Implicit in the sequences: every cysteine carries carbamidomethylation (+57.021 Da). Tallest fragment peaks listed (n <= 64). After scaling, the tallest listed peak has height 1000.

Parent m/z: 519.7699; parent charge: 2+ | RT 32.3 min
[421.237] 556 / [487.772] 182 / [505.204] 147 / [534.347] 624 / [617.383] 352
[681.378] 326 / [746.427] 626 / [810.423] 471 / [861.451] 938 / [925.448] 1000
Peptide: LDEM(ox)IVFR, 99%
Modifications: oxidation on M4
Formula: C46H75N11O14S
Monoisotopic mass: 1037.5216 Da
Precursor mass error: +3.5 ppm
Explained intensity: 89%
Bonds covered: 4 of 7
Precursor neutral mass: 1037.525 Da
Residues the ladder does not order: I5-R8
Fragment annotation:
[421.237] 556 = unknown / [487.772] 182 = prec-CH4SO(2+) / [505.204] 147 = b4 / [534.347] 624 = y4 / [617.383] 352 = y5-CH4SO
[681.378] 326 = y5 / [746.427] 626 = y6-CH4SO / [810.423] 471 = y6 / [861.451] 938 = y7-CH4SO / [925.448] 1000 = y7

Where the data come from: The sample material stems from Arabidopsis thaliana. The peptides result from digestion with trypsin. Note that the instrument was Q Exactive.